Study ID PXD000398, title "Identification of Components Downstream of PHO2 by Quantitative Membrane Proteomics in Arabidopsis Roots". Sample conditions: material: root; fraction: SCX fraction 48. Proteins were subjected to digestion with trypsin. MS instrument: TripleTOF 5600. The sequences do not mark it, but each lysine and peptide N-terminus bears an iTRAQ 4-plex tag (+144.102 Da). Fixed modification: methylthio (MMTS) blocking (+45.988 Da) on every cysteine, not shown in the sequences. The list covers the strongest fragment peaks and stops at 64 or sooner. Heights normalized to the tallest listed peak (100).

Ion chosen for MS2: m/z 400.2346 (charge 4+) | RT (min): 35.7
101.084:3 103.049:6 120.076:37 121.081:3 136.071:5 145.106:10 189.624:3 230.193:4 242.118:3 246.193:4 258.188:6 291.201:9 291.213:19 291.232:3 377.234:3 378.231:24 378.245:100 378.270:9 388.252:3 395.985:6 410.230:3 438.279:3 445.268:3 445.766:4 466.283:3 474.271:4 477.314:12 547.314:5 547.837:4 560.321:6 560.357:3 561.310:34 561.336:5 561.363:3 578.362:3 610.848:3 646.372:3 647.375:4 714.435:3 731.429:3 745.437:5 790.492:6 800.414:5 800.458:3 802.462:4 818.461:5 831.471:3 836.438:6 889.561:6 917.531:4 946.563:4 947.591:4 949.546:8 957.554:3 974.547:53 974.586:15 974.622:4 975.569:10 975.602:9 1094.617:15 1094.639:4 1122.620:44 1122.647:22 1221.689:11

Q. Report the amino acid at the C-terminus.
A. Lysine, i.e. K.

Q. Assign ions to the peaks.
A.
291.21 y1
378.25 y2
189.62 y2++
477.31 y3
258.19 b1
731.43 b5
818.46 b6
917.53 b7
974.55 b8
561.31 b9++
610.85 b10++
560.32 b3-NH3
800.46 b6-H2O
230.19 a1
395.99 parent-NH3++++

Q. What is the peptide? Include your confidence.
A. LYRPGSVGFVSK - 99%

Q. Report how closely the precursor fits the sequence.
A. With a calculated m/z of 400.2381, the error comes to -8.7 ppm.

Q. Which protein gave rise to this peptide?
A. ATP-citrate synthase beta chain protein 1 (ACLB-1, Q9C522), residues 164 to 175 (shared; other genes: 2).